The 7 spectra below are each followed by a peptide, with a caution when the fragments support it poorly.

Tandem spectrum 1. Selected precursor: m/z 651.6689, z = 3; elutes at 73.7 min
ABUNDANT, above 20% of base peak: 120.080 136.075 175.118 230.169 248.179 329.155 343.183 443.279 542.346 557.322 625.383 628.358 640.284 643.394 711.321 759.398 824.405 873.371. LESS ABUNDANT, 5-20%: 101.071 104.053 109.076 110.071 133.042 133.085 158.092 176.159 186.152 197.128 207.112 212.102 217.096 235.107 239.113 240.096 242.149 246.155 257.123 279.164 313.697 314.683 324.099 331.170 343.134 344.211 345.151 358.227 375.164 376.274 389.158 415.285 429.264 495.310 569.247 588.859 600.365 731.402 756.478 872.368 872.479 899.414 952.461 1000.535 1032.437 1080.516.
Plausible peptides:
1. [+229.1629]-QAQAMIQQLAAYC[+57.0215]AR as its M+1 isotope - 99%
Protein match: Probable ATP-dependent RNA helicase DDX56 (Ddx56, Q9D0R4); Measured neutral mass: 1951.985 Da (M+1 peak)
Assignments: Imm-Q = 101.071; Imm-M = 104.053; Imm-C(cam) = 133.042; Imm-Y = 136.075; y1-NH3 = 158.092; y1 = 175.118; cleaved tag = 230.169; y2 = 246.155; b1 = 358.227; y3-NH3 = 389.158; b2 = 429.264; b3 = 557.322; y4 = 569.247; a4 = 600.365; b4 = 628.358; y5 = 640.284; y6 = 711.321; a5 = 731.402; b5 = 759.398; y7 = 824.405; b6 = 872.479; y8 = 952.461; b7 = 1000.535; y9 = 1080.516

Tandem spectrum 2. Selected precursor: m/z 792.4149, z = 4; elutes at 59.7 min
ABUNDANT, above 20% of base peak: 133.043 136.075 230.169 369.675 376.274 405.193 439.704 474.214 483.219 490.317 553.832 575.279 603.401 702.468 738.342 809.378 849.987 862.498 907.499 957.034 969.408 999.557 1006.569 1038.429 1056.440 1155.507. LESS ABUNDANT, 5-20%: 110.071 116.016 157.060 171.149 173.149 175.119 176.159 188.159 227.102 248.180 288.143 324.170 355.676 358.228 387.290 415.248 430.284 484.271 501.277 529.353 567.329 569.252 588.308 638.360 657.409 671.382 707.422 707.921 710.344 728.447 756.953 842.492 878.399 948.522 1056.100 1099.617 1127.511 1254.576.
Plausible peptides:
1. [+229.1629]-QGC[+57.0215]YAC[+57.0215]SVVVDGEVK[+229.1629]H[+57.0215]C[+57.0215]VINK[+229.1629] - 65%
2. [+229.1629]-QGC[+57.0215]YAC[+57.0215]SVVVDGE[+57.0215]VK[+229.1629]HC[+57.0215]VINK[+229.1629] - 10%
Measured neutral mass: 3165.630 Da
Assignments for the leading candidate: Imm-H = 110.071; Imm-C(cam) = 133.043; Imm-Y = 136.075; cleaved tag = 230.169; b1 = 358.228; y1 = 376.274; b2 = 415.248; y2 = 490.317; b3 = 575.279; y3 = 603.401; y12 3+ = 638.360; y13 3+ = 671.382; y4 = 702.468; y7 2+ = 707.422; y7 2+ isotope = 707.921; a4 = 710.344; b4 = 738.342; y8 2+ = 756.953; b5 = 809.378; y10 2+ = 849.987; y5 = 862.498; y11 2+ = 907.499; y12-NH3 2+ = 948.522; y12 2+ = 957.034; b6 = 969.408; y13 2+ = 1006.569; b7-H2O = 1038.429; y14 2+ = 1056.100; b7 = 1056.440; y15 2+ = 1099.617; a8 = 1127.511; b8 = 1155.507; b9 = 1254.576

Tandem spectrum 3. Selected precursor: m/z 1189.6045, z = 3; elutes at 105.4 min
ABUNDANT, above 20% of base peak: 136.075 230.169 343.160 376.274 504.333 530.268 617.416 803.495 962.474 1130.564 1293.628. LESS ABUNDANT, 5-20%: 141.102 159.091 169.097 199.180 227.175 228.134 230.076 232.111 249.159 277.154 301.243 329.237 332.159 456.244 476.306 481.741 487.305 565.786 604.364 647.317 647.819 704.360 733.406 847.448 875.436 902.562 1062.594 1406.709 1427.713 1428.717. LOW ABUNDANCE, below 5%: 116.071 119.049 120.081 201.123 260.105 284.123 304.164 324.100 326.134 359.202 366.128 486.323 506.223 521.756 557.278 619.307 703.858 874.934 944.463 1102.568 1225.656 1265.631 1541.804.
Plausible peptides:
1. [+229.1629]-VFQENDPAYILNDLYISDYC[+57.0215]VWIQK[+229.1629] as its M+2 isotope - 95%
Protein match: Protein SHQ1 homolog (Shq1, Q7TMX5); Measured neutral mass: 3565.792 Da (M+2 peak)
Assignments: Imm-F = 120.081; Imm-Y = 136.075; PA-CO internal = 141.102; Imm-W = 159.091; PA internal = 169.097; IL-CO internal = 199.180; IS internal = 201.123; IL internal = 227.175; LN internal = 228.134; ND internal = 230.076; cleaved tag = 230.169; C[+57.0215]V-CO internal = 232.111; YI-CO internal = 249.159; C[+57.0215]V internal = 260.105; YI internal = 277.154; DPA internal = 284.123; a1 = 301.243; YC[+57.0215] internal = 324.100; b1 = 329.237; PAY internal = 332.159; LND internal = 343.160; SDY internal = 366.128; y1 = 376.274; ILND internal = 456.244; b2 = 476.306; y2-H2O = 486.323; y2-NH3 = 487.305; y2 = 504.333; NDLY internal = 506.223; b3 = 604.364; y3 = 617.416; b4 = 733.406; y4 = 803.495; b5 = 847.448; y5 = 902.562; b6-H2O = 944.463; b6 = 962.474; y6 = 1062.594; a8 = 1102.568; b8 = 1130.564; y7 = 1225.656; a9 = 1265.631; b9 = 1293.628; b10 = 1406.709; y9 = 1427.713; y9 isotope = 1428.717

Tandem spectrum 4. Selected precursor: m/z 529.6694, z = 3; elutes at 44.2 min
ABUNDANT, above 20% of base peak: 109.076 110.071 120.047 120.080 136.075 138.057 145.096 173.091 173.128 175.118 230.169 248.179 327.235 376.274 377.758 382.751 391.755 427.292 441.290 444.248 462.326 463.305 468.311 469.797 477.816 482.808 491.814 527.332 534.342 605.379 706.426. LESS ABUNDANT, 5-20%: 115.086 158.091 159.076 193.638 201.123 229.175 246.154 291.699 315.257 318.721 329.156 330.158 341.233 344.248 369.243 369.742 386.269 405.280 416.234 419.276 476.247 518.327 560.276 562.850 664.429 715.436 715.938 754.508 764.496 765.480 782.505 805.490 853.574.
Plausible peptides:
1. [+229.1629]-RVPVTVTAASK[+229.1629] - 99%
Protein match: G2/mitotic-specific cyclin-B1 (Ccnb1, P24860); Measured neutral mass: 1585.986 Da
Assignments: TA-CO internal = 145.096; AS internal = 159.076; TA internal = 173.091; VT-CO internal = 173.128; b1 2+ = 193.638; VT internal = 201.123; cleaved tag = 230.169; b3 2+ = 291.699; b4 2+ = 341.233; y1 = 376.274; b5-H2O 2+ = 382.751; b1 = 386.269; b5 2+ = 391.755; b6 2+ = 441.290; y2 = 463.305; b2-NH3 = 468.311; b7-H2O 2+ = 482.808; b7 2+ = 491.814; b8-H2O 2+ = 518.327; b8 2+ = 527.332; y3 = 534.342; b9 2+ = 562.850; y4 = 605.379; b4-NH3 = 664.429; y5 = 706.426; a5 = 754.508; b5-H2O = 764.496; b5-NH3 = 765.480; b5 = 782.505; y6 = 805.490

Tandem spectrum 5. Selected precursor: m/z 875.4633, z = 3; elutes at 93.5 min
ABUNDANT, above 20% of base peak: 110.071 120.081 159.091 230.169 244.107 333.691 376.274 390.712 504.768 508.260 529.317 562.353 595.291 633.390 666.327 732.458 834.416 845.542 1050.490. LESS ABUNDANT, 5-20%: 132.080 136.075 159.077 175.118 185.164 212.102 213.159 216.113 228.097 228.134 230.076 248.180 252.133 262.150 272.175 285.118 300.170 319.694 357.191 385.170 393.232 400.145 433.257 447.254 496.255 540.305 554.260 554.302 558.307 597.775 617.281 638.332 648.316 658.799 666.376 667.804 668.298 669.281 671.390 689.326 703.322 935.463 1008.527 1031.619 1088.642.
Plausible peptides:
1. [+229.1629]-YDSAPATDGSGTALGWLVAWK[+229.1629] - 75%
Measured neutral mass: 2623.368 Da
Assignments: Imm-Y = 136.075; SA internal = 159.077; Imm-W = 159.091; LV-CO internal = 185.164; LV internal = 213.159; GW-CO internal = 216.113; cleaved tag = 230.169; GW internal = 244.107; WL-CO internal = 272.175; WL internal = 300.170; LGW internal = 357.191; y1 = 376.274; PATD internal = 385.170; b1 = 393.232; b2 = 508.260; y2 = 562.353; b3 = 595.291; y3 = 633.390; a4 = 638.332; b4-H2O = 648.316; b4 = 666.327; y4 = 732.458; b6 = 834.416; y5 = 845.542; b7 = 935.463; y6 = 1031.619; b8 = 1050.490; y7 = 1088.642

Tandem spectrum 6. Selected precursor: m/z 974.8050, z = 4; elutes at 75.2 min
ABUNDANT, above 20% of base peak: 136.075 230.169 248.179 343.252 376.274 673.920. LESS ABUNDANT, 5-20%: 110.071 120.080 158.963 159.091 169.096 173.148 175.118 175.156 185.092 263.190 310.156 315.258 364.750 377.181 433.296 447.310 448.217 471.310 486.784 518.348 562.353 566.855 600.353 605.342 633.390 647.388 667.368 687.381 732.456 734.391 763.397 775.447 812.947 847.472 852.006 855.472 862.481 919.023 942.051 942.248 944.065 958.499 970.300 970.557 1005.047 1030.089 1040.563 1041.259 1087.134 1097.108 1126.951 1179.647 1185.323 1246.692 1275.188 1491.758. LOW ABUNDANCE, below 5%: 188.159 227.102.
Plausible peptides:
1. [+229.1629]-LQESPAPEK[+229.1629]GEVLGDALQLDTLK[+229.1629]QEAAK[+229.1629] as its M+1 isotope - 99%
Protein match: Nuclear mitotic apparatus protein 1 (Numa1, E9Q7G0); Measured neutral mass: 3895.191 Da (M+1 peak)
Assignments: cleaved tag = 230.169; a1 = 315.258; b1 = 343.252; y1 = 376.274; y2 = 447.310; b2 = 471.310; y3 = 518.348; y6 2+ = 566.855; b3 = 600.353; y4 = 647.388; y8 2+ = 673.920; b4 = 687.381; y5 = 775.447; b11 2+ = 812.947; y11 2+ = 852.006; b6 = 855.472; b12 2+ = 862.481; b13 2+ = 919.023; y13 2+ = 944.065; precursor-NH3 4+ = 970.300; precursor-NH3 4+ isotope = 970.557; b15 2+ = 1005.047; y15 2+ = 1030.089; b16 2+ = 1040.563; b17 2+ = 1097.108; b20 2+ = 1275.188

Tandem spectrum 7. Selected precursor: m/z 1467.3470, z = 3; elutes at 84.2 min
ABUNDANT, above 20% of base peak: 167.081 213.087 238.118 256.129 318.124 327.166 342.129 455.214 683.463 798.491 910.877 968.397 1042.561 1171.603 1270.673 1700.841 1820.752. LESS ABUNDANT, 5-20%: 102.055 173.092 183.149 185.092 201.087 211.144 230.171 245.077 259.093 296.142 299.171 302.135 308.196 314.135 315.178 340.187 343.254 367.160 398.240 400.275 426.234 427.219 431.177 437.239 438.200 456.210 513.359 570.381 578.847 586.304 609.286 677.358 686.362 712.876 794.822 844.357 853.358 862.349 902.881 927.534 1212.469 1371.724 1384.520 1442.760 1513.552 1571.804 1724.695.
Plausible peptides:
1. [+229.1629]-LGLGIDEDEVTAEEPSAAVPDEIPPLEGDEDASRM[+31.9898]EEVD - 80%
Measured neutral mass: 4399.019 Da
Assignments: Imm-E = 102.055; cleaved tag = 230.171; PSA-H2O internal = 238.118; PSA internal = 256.129; TAE internal = 302.135; IPP internal = 308.196; EPS internal = 314.135; ASR internal = 315.178; PSAA internal = 327.166; EIP internal = 340.187; PDE internal = 342.129; b1 = 343.254; b2 = 400.275; PSAAV internal = 426.234; TAEE internal = 431.177; EIPP internal = 437.239; PDEI internal = 455.214; b3 = 513.359; b4 = 570.381; PPLEGD internal = 609.286; b5 = 683.463; b6 = 798.491; y15 2+ = 862.349; y16 2+ = 910.877; b7 = 927.534; y8 = 968.397; b8 = 1042.561; b9 = 1171.603; y10 = 1212.469; b10 = 1270.673; b11 = 1371.724; y12 = 1384.520; b12 = 1442.760; y13 = 1513.552; b13 = 1571.804; b14 = 1700.841; y16 = 1820.752

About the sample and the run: The specimen is from Mus musculus. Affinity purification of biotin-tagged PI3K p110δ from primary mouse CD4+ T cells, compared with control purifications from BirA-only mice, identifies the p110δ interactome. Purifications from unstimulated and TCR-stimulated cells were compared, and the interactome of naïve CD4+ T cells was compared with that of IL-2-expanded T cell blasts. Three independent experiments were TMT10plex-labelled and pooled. Experimental condition: material: CD4+ T cell blasts; extract: streptavidin affinity purification; mixed: p110δ-AviTag vs control pull-down, unstimulated vs TCR-stimulated. Digestion protease: trypsin. The peptide ions were fragmented by HCD; the mass spectrometer was Q Exactive Plus.